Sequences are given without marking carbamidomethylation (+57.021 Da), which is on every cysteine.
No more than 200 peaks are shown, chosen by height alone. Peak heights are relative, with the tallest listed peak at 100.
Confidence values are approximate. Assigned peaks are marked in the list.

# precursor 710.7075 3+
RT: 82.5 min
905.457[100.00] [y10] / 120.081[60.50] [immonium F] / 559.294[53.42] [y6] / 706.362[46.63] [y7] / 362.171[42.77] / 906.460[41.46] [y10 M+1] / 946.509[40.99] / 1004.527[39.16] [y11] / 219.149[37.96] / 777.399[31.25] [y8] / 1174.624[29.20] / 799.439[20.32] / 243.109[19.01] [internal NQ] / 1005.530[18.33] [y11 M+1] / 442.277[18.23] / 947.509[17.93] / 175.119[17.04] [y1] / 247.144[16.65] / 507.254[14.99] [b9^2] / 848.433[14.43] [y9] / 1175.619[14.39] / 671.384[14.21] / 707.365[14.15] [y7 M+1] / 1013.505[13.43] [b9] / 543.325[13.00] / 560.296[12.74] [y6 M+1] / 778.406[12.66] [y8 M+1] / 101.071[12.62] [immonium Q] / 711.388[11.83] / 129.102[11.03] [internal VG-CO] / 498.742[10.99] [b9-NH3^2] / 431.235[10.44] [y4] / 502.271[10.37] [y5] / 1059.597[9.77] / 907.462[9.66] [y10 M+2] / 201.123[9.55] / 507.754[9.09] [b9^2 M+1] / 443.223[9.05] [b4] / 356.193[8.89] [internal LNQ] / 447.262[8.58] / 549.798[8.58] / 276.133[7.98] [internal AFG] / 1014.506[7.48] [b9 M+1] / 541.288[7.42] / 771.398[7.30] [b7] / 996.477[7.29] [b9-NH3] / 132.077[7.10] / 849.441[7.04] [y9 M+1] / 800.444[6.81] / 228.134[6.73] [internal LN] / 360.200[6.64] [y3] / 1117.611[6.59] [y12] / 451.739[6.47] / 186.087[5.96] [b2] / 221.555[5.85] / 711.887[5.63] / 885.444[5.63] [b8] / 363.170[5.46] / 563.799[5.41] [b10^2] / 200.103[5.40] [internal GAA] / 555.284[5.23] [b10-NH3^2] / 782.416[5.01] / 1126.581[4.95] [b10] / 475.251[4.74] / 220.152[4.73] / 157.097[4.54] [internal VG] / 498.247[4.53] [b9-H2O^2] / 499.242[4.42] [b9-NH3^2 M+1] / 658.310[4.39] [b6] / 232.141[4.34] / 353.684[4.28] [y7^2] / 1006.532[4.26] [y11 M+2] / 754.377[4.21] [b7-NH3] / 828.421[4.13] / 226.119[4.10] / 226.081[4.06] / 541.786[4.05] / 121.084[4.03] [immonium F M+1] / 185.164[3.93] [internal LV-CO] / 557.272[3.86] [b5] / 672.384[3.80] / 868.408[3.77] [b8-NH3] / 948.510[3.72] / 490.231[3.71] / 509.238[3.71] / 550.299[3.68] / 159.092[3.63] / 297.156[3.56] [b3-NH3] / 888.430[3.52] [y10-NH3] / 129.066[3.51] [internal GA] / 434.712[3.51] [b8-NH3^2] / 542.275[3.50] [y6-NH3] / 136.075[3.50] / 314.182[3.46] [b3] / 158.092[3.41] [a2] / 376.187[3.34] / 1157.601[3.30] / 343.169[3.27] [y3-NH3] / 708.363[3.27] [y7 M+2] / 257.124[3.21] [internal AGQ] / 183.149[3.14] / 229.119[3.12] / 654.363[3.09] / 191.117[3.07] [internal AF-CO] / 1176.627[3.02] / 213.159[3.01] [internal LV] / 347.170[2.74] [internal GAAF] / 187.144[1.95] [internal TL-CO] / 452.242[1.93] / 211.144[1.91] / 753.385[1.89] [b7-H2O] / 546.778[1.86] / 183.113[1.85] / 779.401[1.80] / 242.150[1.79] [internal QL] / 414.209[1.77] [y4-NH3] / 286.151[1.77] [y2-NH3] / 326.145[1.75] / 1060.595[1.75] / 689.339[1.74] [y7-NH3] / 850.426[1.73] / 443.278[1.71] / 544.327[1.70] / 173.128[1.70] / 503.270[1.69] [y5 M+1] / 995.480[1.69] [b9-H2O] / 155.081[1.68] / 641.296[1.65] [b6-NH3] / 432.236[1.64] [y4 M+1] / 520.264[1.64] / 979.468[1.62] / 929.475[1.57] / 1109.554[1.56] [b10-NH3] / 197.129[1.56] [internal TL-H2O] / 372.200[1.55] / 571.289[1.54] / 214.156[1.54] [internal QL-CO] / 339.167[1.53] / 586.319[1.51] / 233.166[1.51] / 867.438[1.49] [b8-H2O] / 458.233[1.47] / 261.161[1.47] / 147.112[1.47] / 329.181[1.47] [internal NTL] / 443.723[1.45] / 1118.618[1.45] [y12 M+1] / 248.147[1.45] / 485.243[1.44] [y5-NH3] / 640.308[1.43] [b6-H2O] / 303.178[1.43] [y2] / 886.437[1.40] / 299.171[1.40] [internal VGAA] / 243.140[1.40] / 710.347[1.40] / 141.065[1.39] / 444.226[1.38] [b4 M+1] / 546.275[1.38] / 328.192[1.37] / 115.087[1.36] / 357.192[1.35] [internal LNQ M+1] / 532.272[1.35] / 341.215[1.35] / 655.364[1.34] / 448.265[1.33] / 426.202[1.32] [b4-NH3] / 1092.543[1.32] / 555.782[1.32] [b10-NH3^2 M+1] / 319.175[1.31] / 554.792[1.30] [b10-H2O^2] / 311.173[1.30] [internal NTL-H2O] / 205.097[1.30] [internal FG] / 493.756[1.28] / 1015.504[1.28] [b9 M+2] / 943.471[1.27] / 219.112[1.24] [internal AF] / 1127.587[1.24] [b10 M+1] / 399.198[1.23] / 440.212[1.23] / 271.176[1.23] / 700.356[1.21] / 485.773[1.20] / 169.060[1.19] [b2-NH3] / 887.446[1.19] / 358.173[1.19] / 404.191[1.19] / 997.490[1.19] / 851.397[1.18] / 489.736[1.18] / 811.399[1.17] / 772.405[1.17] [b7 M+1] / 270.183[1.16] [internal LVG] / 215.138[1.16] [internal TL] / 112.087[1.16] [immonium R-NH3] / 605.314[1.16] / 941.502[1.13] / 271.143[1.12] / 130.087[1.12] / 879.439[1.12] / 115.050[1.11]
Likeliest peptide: ANKENTLNQLVGAAFGAAGQR (confidence 99%)
Modifications: none
Molecular formula: C90H148N30O30
Explained intensity: 61%
Bond coverage: 19 of 20
Protein: Methylmalonate-semialdehyde/malonate-semialdehyde dehydrogenase [acylating], mitochondrial (ALDH6A1, Q02252)
Observed mass: 2129.101 Da
Probable second peptide in the scan: FVDIFQQTPLGR (2+, m/z 710.88): 232.141 -> y2 | 247.144 -> b2 | 362.171 -> b3 | 442.277 -> y4 | 475.251 -> b4 | 543.325 -> y5 | 671.384 -> y6 | 799.439 -> y7 | 946.509 -> y8 | 1059.597 -> y9 | 1174.624 -> y10

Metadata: Sample from Homo sapiens. Sample details: material: liver tissue; method: LC-MS/MS, Q Exactive HF. MS2 fragmentation method: HCD.